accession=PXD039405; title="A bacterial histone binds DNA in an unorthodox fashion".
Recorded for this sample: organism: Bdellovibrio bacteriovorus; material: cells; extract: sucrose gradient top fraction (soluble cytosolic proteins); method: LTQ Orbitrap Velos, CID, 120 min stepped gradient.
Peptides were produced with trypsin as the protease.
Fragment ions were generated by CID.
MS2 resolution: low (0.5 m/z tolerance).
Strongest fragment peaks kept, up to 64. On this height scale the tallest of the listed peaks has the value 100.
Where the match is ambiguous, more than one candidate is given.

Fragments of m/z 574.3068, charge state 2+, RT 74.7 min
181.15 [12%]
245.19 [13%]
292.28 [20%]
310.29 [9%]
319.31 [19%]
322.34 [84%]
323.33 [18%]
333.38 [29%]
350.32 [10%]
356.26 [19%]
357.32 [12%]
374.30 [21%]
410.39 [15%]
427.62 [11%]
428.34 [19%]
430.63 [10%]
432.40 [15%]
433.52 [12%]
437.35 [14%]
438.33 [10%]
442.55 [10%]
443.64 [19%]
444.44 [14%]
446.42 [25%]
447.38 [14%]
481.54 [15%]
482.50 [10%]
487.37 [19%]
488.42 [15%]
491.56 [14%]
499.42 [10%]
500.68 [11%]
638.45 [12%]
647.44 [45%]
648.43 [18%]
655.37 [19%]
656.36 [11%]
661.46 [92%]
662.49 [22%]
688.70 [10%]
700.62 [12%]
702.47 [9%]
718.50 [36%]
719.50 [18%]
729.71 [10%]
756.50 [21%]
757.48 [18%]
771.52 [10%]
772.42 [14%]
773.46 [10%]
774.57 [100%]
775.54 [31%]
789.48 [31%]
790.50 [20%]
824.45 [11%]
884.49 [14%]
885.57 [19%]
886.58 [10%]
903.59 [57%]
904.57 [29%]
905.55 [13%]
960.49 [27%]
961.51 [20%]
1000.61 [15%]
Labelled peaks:
774.57,y7
661.46,y6
322.34,y6-18^2
903.59,y8
775.54,y7 13C
333.38,y3
904.57,y8 13C
446.42,y4
662.49,y6 13C
374.30,b3
885.57,y8-18 or b8-17
356.26,b3-18
487.37,b4
1000.61,y9
884.49,b8-18
245.19,b2
702.47,b6
Assignment: M[Oxidation]PELSQISVK (0.99)
Modified residues: oxidation on M1
Chemical formula: C49H86N12O17S
Theoretical neutral mass: 1146.5955 Da
Precursor error: +3.1 ppm
Bonds covered: 6 of 9
Protein match: Uncharacterized protein (B9G79_03775, A0A1Z3N5J8)
Location: 503-512
Species: Bdellovibrio bacteriovorus
Measured neutral mass: 1146.599 Da
Residues the ladder does not order: S5-Q6, S8-K10